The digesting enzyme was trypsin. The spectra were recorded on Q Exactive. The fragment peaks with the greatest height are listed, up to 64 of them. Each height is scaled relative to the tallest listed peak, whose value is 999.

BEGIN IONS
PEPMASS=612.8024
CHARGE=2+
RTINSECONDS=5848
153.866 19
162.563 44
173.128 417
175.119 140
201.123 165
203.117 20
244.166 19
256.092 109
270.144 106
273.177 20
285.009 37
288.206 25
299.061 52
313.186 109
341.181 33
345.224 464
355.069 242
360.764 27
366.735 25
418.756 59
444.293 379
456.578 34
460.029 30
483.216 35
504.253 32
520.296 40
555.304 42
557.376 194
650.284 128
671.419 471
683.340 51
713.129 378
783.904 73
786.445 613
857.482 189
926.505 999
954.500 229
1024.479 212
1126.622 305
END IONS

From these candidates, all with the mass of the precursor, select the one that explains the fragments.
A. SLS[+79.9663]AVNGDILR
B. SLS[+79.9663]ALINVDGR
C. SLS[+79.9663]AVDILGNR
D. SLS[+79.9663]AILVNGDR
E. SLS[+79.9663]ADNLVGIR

SLS[+79.9663]ADNLVGIR, candidate E.

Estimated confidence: 99%
Peak assignments: 173.13 (a2), 175.12 (y1), 201.12 (b2), 270.14 (b3-H3PO4), 288.21 (y2), 341.18 (b4-H3PO4), 345.22 (y3), 444.29 (y4), 520.30 (y10-H3PO4++), 557.38 (y5), 671.42 (y6), 683.34 (b7-H3PO4), 786.45 (y7), 857.48 (y8), 926.51 (y9-H3PO4), 1024.48 (y9)